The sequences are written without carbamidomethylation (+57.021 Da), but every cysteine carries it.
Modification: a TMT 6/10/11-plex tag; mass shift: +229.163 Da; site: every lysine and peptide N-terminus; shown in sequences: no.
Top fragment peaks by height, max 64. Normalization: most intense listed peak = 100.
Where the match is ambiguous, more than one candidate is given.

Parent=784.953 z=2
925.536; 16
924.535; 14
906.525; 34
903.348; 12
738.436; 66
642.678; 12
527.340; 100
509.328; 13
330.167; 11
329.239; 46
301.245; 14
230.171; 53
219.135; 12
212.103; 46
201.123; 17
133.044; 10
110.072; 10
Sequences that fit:
1. VPTPNVSVVDLTV, 90%
Molecular formula: C68[13C]4H122N15[15N]O22
Monoisotopic mass: 1567.9024 Da
Neutral mass: 1567.891 Da
Order taken from the database: P2-T3, P4-N5, V6-S7, V8-L11, T12-V13
Fragment ions: y2 219.135, b1 329.239, b3 527.340, b5 738.436, b7 924.535, y2-H2O 201.123, b3-H2O 509.328, b7-H2O 906.525, a1 301.245, int. PN 212.103, int. DLT 330.167, cleaved tag 230.171, b7 iso1 925.536

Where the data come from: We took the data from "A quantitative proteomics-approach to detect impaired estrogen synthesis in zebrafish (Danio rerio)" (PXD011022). The origin of the sample is Danio rerio. Conditions of this sample: material: liver; time: 21 days exposure. The peptides result from digestion with trypsin. For these measurements the instrument was Q Exactive.